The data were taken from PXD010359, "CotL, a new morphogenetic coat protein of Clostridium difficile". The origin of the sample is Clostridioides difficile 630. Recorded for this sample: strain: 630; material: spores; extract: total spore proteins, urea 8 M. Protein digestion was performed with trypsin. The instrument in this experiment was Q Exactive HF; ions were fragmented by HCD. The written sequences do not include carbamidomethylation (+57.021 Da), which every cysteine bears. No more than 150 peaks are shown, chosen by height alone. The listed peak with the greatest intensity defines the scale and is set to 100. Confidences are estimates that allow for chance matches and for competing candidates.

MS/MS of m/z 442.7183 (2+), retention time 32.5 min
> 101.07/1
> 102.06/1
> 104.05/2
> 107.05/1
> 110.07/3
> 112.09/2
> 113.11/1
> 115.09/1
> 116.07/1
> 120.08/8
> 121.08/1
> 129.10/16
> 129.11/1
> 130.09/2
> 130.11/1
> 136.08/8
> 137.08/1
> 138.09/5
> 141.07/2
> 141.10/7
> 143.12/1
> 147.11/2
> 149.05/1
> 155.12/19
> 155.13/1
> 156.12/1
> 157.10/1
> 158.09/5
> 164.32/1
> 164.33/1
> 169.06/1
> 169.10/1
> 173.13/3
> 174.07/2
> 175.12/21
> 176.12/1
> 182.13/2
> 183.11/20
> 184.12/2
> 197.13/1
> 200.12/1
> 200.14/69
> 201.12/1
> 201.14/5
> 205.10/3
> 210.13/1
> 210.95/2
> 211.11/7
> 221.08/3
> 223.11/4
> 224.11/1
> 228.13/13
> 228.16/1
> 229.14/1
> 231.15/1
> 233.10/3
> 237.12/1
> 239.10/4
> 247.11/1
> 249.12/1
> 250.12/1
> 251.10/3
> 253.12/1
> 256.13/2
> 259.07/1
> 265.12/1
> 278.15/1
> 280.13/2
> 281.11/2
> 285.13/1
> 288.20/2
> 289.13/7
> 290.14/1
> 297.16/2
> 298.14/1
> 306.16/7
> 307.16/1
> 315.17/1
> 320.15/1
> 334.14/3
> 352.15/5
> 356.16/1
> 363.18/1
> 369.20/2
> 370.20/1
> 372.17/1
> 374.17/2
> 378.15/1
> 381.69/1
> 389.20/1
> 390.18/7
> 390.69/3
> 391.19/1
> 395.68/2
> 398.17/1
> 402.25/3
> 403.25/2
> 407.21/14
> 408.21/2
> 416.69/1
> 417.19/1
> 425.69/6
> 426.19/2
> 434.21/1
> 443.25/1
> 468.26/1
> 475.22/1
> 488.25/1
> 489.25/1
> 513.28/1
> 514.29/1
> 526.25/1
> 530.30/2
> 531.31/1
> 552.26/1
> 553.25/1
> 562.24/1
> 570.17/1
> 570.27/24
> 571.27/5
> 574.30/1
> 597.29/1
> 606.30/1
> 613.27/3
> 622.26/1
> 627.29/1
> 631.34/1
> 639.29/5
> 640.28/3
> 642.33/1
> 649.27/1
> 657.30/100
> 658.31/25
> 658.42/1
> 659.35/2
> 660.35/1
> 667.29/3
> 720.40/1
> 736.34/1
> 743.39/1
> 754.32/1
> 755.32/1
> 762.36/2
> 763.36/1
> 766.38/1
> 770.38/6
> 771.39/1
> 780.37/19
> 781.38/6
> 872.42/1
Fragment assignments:
175.12: y1 +R
306.16: y2 +M
407.21: y3 +T
570.27: y4 +Y
657.30: y5 +S
770.38: y6 +L
228.13: b2 +NL
315.17: b3 +S
158.09: y1-NH3
289.13: y2-NH3
389.20: y3-H2O
390.18: y3-NH3
552.26: y4-H2O
553.25: y4-NH3
639.29: y5-H2O
640.28: y5-NH3
320.15: y5-H2O^2
210.13: b2-H2O
211.11: b2-NH3
297.16: b3-H2O
298.14: b3-NH3
200.14: a2
434.21: precursor-NH3^2
173.13: int(LS-CO)
183.11: int(LS-H2O)
201.12: int(LS)
205.10: int(TM-CO)
223.11: int(SY-CO)
233.10: int(TM)
237.12: int(YT-CO)
247.11: int(YT-H2O)
251.10: int(SY)
265.12: int(YT)
334.14: int(SYT-H2O)
352.15: int(SYT)
104.05: M immonium
112.09: R-NH3 immonium
129.11: R immonium
136.08: Y immonium
137.08: Y immonium M+1
176.12: y1 M+1
184.12: int(LS-H2O) M+1
201.14: a2 M+1
229.14: b2 M+1
290.14: y2-NH3 M+1
307.16: y2 M+1
408.21: y3 M+1
571.27: y4 M+1
658.31: y5 M+1
771.39: y6 M+1
Best match: NLSYTMR
How sure: very high
PTMs: none
Monoisotopic mass: 883.4222 Da
Precursor mass error: -0.2 ppm
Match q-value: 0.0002
Protein: Hydrolase beta-lactamase-like (CD630_27420, Q183H6)
Protein's organism: Clostridioides difficile
Precursor neutral mass: 883.422 Da
Order not shown by the fragments: none